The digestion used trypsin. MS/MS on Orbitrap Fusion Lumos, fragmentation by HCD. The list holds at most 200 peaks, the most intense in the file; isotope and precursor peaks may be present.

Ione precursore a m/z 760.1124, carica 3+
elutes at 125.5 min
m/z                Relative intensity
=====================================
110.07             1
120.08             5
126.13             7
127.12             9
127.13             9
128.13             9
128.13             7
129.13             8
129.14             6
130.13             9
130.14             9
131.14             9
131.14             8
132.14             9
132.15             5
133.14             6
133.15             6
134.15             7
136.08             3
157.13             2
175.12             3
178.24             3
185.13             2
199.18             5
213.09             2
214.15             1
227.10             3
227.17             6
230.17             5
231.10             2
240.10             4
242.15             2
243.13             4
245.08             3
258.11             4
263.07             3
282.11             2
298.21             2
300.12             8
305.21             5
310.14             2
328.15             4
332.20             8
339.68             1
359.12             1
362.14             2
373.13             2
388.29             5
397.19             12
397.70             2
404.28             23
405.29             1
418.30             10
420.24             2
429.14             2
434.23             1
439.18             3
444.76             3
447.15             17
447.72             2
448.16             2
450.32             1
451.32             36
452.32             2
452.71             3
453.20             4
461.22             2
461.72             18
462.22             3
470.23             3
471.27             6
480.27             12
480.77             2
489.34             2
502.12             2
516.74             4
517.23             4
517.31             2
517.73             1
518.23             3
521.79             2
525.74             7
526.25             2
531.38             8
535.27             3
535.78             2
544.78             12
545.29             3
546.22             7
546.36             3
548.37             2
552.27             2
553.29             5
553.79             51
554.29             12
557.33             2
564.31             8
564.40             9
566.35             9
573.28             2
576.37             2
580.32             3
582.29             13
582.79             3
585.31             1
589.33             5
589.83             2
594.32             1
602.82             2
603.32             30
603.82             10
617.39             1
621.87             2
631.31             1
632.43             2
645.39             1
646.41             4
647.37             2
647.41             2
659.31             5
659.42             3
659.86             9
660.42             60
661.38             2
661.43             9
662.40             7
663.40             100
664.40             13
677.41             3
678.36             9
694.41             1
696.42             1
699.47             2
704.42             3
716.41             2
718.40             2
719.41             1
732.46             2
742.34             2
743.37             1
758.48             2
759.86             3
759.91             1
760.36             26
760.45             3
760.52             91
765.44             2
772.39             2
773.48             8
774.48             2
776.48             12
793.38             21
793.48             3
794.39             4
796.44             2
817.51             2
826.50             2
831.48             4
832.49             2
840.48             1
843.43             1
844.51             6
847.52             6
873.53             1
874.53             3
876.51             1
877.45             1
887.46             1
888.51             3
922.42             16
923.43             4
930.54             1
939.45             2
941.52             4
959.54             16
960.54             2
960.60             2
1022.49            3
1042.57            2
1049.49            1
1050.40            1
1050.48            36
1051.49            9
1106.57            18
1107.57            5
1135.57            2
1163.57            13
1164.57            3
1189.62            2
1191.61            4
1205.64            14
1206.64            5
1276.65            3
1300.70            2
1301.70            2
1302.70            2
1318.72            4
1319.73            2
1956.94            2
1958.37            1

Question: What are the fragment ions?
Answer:
y1 +K(+304.21)	451.32
y2 +D	566.35
y3 +P	663.40
y3++	332.20
y4 +I	776.48
y5 +A	847.52
y6 +L	960.60
b1 +(+304.21)-L	418.30
b2 +L	531.38
b3 +E	660.42
b5 +PS	844.51
b6 +D	959.54
b7 +M(+15.99)	1106.57
b8 +V	1205.64
b9 +L	1318.72
y3-H2O	645.39
y4-H2O	758.48
b5-H2O	826.50
b6-H2O	941.52
b7-CH4SO	1042.57
b9-H2O	1300.70
a3	632.43
int(PSD-H2O)	282.11
int(LLA)	298.21
int(PSD)	300.12
int(DM(+15.99)V)	362.14
int(PSDM(+15.99))	447.15
int(PSDM(+15.99)V)	546.22
int(PSDM(+15.99)VL)	659.31
cleaved tag	305.21
reporter	126.13
reporter	127.12
reporter	127.13
reporter	128.13
reporter	128.13
reporter	129.13
reporter	129.14
reporter	130.13
reporter	130.14
reporter	131.14
reporter	131.14
reporter	132.14
reporter	132.15
reporter	133.14
reporter	133.15
reporter	134.15
int(PSDM(+15.99)) isotope	448.16
y1 isotope	452.32
b3 isotope	661.43
y3 isotope	664.40
b6 isotope	960.54
b7 isotope	1107.57
b8 isotope	1206.64
b9-H2O isotope	1301.70
b9-H2O 2nd isotope	1302.70
b9 isotope	1319.73

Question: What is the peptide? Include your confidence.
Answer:
- (+304.21)-LLEPSDM(+15.99)VLLAIPDK(+304.21)	very strong, 99%

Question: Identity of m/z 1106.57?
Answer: m/z 1106.57 is assigned as b7, that is, the first 7 residues (LLEPSDM), charge 1+.

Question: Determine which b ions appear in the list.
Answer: b1, b2, b3, b5, b6, b7, b8 and b9.